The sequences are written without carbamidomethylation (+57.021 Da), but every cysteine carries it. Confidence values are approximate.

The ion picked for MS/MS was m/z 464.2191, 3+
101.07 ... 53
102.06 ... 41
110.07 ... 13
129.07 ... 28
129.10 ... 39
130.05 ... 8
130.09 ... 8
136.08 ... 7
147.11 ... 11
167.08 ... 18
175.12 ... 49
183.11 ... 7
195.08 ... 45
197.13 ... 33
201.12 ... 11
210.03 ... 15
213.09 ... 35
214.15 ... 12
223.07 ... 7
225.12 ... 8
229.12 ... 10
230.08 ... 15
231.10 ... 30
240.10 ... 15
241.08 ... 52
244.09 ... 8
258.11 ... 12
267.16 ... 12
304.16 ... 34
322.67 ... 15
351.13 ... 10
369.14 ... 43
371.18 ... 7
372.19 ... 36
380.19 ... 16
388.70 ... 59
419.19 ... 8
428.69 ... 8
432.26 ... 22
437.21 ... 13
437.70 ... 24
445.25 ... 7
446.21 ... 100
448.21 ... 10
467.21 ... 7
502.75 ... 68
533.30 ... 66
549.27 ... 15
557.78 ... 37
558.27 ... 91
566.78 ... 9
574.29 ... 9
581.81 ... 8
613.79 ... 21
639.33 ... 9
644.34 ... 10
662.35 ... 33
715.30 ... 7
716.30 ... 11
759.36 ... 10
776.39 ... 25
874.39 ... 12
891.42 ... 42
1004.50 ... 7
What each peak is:
ion	m/z
y1	175.12
y2	304.16
y3	432.26
y4	533.30
y4^2	267.16
y5	662.35
y6	776.39
y6^2	388.70
y7	891.42
y7^2	446.21
y8	1004.50
y8^2	502.75
y9^2	566.78
y5-H2O	644.34
y5-H2O^2	322.67
y6-NH3	759.36
y6-NH3^2	380.19
y7-NH3	874.39
y7-H2O^2	437.21
y7-NH3^2	437.70
y9-H2O^2	557.78
y9-NH3^2	558.27
b2-H2O	241.08
b3-H2O	369.14
a1	102.06
a2	231.10
internal-LD-CO	201.12
internal-LD	229.12
internal-DN	230.08
internal-EQ-H2O	240.10
internal-NE	244.09
internal-EQ	258.11
Q immonium	101.07
ID: EEQLDNETKER
Certainty: 0.99
Elemental formula: C55H91N17O25
Theoretical neutral mass: 1389.6372 Da
Error: -1.2 ppm
Intensity explained: 69%
Bond coverage: 9 of 10
Organism: Homo sapiens
Neutral mass: 1389.635 Da
Residues the ladder does not order: none

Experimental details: Sample organism: Homo sapiens. Sample conditions: material: lung tissue; clinical group: lung adenocarcinoma tumor; method: nanoLC-MS/MS, Q Exactive Plus, data-dependent, label-free. Fragmented using HCD.